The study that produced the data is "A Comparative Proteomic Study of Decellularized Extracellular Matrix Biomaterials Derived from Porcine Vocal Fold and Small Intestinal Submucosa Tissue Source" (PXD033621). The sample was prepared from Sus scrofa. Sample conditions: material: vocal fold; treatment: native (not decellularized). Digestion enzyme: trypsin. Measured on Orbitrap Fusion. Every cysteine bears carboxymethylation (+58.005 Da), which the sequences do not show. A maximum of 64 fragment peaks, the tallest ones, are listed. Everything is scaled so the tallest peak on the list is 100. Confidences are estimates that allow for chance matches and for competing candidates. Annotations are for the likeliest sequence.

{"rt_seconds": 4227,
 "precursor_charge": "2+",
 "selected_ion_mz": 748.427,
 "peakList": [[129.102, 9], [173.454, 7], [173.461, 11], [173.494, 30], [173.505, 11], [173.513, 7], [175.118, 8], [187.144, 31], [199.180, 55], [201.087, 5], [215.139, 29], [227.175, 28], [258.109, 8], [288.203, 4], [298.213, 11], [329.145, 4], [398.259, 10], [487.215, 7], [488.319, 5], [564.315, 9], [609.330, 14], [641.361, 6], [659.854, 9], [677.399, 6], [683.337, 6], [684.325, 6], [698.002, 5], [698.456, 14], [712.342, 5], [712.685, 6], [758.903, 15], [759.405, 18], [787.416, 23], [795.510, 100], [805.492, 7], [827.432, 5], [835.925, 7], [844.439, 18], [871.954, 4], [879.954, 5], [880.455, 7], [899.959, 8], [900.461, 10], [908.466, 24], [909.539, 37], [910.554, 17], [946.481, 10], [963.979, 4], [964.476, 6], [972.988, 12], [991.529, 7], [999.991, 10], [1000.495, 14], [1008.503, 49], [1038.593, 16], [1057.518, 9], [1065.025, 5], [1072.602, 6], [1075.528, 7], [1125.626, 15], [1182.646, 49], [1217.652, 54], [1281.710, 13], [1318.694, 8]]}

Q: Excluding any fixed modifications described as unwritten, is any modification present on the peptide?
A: Modifications to report: none.

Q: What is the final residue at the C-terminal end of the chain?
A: Arginine, symbol R.

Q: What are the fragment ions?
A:
- 175.118: y1 +R
- 288.203: y2 +I
- 488.319: y4 +TV
- 698.456: y6 +PL
- 795.510: y7 +P
- 398.259: y7++
- 1038.593: y9 +EN
- 1125.626: y10 +S
- 1182.646: y11 +G
- 1281.710: y12 +V
- 641.361: y12++
- 215.139: b2 +TL
- 683.337: b7-H2O
- 684.325: b7-NH3
- 187.144: a2

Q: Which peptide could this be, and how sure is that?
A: TLVGSENPPLTVIR
Estimated probability: 0.99
Next best: -
Probable second peptide in the scan: IIAEGANGPTTPEADKIFLER (3+), giving b2 227.175, b3 298.213, y4 564.315, y5 677.399, y6 805.492, y10 1217.652, y11 1318.694